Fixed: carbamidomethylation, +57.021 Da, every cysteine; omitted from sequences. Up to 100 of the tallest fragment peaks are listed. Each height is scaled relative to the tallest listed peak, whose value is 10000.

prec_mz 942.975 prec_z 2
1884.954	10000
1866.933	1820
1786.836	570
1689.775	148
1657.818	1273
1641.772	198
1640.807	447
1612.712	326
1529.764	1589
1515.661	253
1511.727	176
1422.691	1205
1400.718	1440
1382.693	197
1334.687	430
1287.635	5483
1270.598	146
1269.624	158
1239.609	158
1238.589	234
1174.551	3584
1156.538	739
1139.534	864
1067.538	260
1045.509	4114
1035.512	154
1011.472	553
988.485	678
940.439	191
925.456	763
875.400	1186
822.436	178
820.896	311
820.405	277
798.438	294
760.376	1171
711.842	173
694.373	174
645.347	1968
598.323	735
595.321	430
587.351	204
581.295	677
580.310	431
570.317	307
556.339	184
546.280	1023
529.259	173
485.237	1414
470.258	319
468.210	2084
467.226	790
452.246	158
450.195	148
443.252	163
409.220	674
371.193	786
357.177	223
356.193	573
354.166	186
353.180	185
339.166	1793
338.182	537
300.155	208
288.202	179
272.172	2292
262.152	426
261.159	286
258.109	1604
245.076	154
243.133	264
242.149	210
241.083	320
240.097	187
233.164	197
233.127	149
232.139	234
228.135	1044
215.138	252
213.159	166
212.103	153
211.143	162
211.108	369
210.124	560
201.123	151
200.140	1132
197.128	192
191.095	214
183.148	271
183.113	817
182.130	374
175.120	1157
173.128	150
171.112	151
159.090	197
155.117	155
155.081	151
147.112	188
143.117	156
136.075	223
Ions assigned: internal-GL-CO = 143.117, internal-GL = 171.112, y1 = 175.120, a2 = 200.140, b2-H2O = 210.124, b2-NH3 = 211.108, internal-EI-CO = 215.138, b2 = 228.135, internal-QE-H2O = 240.097, internal-EI = 243.133, internal-QE = 258.109, y2 = 262.152, internal-LEG = 300.155, b3-H2O = 338.182, b3-NH3 = 339.166, internal-QEI-H2O = 353.180, b3 = 356.193, internal-VQE = 357.177, internal-QEI = 371.193, y3 = 409.220, b4-H2O = 467.226, b4-NH3 = 468.210, internal-VQEI = 470.258, b4 = 485.237, y4 = 546.280, b5-H2O = 580.310, b5-NH3 = 581.295, b5 = 598.323, y5 = 645.347, b6-NH3 = 694.373, y6 = 760.376, y14-H2O²⁺ = 820.405, y14-NH3²⁺ = 820.896, b7-H2O = 822.436, y7 = 875.400, y8 = 988.485, y9 = 1045.509, y10-H2O = 1156.538, y10 = 1174.551, y11-H2O = 1269.624, y11-NH3 = 1270.598, y11 = 1287.635, y12 = 1400.718, y13 = 1529.764, y14-NH3 = 1640.807, y14 = 1657.818, precursor = 1884.954
Call: QVQEILEGLDDVHFSR
Posterior probability: 0.99
Modified residues: none; Formula: C82H129N23O28; Theoretical neutral mass: 1883.9377 Da; Explained intensity: 75%; Bonds covered: 14 of 15; Observed mass: 1883.935 Da; Residues whose order the peaks leave open: Q1-V2

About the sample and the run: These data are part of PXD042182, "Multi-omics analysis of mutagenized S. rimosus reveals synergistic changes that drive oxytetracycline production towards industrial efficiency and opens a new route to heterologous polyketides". The sample is from Streptomyces rimosus subsp. rimosus. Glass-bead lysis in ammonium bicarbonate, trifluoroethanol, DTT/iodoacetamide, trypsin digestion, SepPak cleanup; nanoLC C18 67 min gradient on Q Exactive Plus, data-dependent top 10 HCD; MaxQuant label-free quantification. Recorded for this sample: material: cells. The protease used was trypsin. The software merged each recognised isotope cluster into one peak at charge 1.